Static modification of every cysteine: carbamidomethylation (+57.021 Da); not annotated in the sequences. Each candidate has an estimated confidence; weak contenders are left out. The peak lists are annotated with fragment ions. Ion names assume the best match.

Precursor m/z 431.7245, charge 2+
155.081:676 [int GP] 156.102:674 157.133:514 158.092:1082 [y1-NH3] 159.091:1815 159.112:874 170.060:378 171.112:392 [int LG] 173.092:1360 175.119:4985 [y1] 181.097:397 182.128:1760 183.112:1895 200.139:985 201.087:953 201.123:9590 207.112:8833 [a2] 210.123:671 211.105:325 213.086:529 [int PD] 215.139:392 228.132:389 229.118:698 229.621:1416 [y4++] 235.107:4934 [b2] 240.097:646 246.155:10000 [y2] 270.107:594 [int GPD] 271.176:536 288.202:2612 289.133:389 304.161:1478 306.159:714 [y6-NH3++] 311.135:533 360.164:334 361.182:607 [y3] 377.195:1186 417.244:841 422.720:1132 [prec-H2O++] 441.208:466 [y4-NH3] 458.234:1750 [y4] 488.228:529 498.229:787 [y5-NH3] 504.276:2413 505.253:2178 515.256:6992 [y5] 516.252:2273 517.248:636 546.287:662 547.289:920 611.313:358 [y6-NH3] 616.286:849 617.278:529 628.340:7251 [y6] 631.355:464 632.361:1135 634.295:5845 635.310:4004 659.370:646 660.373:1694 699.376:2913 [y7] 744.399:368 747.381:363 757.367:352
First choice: YALGPDAR - 0.99
Calculated mass: 861.4345 Da | Matched intensity: 49% | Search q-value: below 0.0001 | Protein match: Toluene tolerance family protein (SPO3726, Q5LM38) | Position in protein: 80-87 | Organism: Ruegeria pomeroyi | Neutral mass: 861.434 Da | Order not fixed by the main ion series: none

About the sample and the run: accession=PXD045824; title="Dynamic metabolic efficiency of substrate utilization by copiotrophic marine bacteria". Organisms in this study: Alteromonas macleodii and Ruegeria pomeroyi DSS-3. The sample: strain: DSS-3; material: cells; medium: acetate. The protein sample was treated with trypsin for digestion. Instrument for these spectra: Orbitrap Fusion.